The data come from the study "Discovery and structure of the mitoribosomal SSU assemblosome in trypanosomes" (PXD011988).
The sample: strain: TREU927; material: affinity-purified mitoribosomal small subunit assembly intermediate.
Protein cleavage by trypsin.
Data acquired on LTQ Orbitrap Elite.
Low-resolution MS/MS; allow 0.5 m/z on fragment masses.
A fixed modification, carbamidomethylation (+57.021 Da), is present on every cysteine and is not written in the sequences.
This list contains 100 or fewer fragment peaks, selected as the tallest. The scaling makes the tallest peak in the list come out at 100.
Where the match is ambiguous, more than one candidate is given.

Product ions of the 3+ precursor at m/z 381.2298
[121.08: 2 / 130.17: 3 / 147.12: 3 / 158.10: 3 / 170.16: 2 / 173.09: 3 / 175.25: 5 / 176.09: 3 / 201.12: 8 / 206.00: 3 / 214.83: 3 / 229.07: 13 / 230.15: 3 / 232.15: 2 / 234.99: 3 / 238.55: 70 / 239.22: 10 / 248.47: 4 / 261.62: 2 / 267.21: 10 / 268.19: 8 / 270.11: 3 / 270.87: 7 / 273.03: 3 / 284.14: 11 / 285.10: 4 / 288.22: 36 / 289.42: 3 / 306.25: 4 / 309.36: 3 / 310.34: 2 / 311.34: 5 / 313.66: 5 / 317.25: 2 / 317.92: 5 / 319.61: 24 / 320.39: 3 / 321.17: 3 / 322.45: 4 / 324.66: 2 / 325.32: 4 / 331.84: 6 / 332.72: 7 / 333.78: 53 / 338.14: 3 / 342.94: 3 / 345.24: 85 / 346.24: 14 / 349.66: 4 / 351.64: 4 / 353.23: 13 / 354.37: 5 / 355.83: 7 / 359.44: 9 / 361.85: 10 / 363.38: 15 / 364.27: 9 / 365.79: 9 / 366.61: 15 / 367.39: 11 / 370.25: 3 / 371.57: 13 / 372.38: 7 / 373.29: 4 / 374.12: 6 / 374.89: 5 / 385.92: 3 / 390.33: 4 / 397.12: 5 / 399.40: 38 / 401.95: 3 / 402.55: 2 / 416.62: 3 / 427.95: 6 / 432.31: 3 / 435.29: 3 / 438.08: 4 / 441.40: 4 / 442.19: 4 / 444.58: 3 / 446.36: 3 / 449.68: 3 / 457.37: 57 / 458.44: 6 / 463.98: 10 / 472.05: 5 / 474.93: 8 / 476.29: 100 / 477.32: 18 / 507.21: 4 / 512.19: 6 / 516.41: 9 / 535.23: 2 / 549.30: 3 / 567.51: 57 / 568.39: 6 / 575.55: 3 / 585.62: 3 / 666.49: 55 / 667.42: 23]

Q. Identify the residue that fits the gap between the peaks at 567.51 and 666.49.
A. The separation is 98.98, consistent with valine (V) at residue mass 99.07.

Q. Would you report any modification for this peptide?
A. No modification to report.

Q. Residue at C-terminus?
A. It is arginine (R).

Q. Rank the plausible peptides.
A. DLKPIVMGIR, probability 99%

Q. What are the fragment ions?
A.
288.22: y2
345.24: y3
476.29: y4
457.37: y8++
229.07: b2
567.51: b5
284.14: b5++
666.49: b6
333.78: b6++
399.40: b7++
201.12: a2
477.32: y4 isotope
568.39: b5 isotope
667.42: b6 isotope

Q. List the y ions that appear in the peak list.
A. y2, y3, y4 and y8.